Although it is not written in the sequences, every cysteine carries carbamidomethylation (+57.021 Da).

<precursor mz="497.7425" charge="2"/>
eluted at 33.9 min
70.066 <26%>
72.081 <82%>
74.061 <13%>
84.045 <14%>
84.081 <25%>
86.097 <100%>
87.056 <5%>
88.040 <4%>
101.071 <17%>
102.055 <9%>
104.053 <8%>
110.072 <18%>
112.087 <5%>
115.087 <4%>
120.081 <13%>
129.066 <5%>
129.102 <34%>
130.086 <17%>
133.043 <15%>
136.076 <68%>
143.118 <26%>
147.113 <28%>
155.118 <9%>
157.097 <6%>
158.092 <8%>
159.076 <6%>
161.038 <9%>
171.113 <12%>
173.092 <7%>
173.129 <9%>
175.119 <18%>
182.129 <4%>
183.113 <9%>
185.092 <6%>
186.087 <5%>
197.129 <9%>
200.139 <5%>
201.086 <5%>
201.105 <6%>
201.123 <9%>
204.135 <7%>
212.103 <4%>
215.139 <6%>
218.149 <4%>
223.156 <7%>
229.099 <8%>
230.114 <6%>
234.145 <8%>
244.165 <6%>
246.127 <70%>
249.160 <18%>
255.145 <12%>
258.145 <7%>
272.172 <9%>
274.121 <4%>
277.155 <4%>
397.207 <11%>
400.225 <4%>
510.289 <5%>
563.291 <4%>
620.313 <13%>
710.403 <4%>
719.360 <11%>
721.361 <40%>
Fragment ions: [(175.12, "y1"), (272.17, "y2"), (400.23, "y3"), (563.29, "y4"), (620.31, "y5"), (721.36, "y6"), (274.12, "b2"), (158.09, "y1-NH3"), (255.15, "y2-NH3"), (133.04, "a1"), (246.13, "a2"), (159.08, "internal-TG"), (197.13, "internal-IT-H2O"), (215.14, "internal-IT"), (70.07, "P immonium"), (74.06, "T immonium"), (84.05, "Q-NH3 immonium"), (86.10, "L/I immonium"), (101.07, "Q immonium"), (112.09, "R-NH3 immonium"), (136.08, "Y immonium")]
Proposed sequence: CITGYQPR [confident]
Precursor error: +0.2 ppm
Neutral mass: 993.470 Da
Order not shown by the fragments: C1-I2

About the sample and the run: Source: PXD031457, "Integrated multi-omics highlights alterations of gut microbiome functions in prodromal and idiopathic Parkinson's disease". Experimental condition: organism: human gut metagenome; material: feces. Cleaved with trypsin. Analysis was carried out on Q Exactive HF.